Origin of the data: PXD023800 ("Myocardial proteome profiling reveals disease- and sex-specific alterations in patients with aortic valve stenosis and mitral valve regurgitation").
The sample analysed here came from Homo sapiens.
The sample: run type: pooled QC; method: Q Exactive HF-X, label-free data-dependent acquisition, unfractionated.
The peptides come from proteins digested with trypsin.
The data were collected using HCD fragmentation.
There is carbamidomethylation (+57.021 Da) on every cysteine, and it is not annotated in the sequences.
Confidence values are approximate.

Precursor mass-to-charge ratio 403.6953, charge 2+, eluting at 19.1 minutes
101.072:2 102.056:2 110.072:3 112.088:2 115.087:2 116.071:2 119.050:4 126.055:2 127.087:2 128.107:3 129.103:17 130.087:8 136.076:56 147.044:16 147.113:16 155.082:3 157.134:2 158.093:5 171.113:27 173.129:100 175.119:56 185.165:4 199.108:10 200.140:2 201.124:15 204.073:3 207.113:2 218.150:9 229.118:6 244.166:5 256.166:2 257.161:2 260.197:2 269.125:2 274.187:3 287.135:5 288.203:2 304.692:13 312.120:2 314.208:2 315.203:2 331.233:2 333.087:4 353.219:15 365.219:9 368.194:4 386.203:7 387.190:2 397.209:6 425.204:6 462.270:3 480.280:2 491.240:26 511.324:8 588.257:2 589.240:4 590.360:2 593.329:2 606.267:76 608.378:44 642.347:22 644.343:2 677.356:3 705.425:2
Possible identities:
  SIDGCVR (0.90)
Calculated mass: 805.3752 Da
Intensity explained: 44%
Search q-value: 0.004
Measured neutral mass: 805.376 Da
Specificity: one end was not made by the enzyme
Order taken from the database: S1-I2, G4-C5
Ions assigned: 175.119 = y1; 274.187 = y2; 491.240 = y4; 606.267 = y5; 201.124 = b2; 158.093 = y1-NH3; 257.161 = y2-NH3; 588.257 = y5-H2O; 589.240 = y5-NH3; 173.129 = a2; 229.118 = int ID; 333.087 = int DGC; 112.088 = immonium R-NH3